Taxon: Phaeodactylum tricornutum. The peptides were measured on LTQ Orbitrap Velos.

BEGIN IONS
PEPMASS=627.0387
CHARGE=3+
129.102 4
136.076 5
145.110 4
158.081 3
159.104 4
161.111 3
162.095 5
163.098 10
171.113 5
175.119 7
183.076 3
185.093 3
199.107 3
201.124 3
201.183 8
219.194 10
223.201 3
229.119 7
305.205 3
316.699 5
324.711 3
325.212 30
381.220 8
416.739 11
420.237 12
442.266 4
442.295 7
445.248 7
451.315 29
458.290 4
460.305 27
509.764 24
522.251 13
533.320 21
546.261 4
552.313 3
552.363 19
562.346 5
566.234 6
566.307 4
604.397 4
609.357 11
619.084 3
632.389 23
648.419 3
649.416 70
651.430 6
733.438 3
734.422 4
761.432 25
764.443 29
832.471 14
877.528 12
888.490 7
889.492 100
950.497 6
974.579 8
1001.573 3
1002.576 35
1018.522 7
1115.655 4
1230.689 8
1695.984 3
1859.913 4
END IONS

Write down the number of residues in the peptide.
Residue count: 12.

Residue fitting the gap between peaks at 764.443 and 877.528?
The difference is 113.085, which corresponds to leucine or isoleucine (L/I), residue mass 113.084.

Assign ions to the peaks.
451.315 = y(1), 552.363 = y(2), 649.416 = y(3), 325.212 = y(3)++, 764.443 = y(4), 877.528 = y(5), 420.237 = b(1), 533.320 = b(2), 632.389 = b(3), 761.432 = b(4), 832.471 = b(5), 889.492 = b(6), 1002.576 = b(7), 1115.655 = b(8), 1230.689 = b(9), 316.699 = y(3)-NH3++, 604.397 = a(3), 733.438 = a(4), 974.579 = a(7), 171.113 = internal GI, 199.107 = internal PT, 201.124 = internal VE-CO, 229.119 = internal VE

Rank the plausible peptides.
[iTRAQ8plex]-DLVEAGIIDPTK[iTRAQ8plex]
ID confidence: 0.99

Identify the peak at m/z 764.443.
Identity of m/z 764.443: y(4) - the last 4 residues (DPTK), charge 1+.

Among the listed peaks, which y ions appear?
y1, y2, y3, y4 and y5.

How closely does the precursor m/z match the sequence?
The theoretical value, m/z 627.0381, yields a relative error of +1.0 ppm.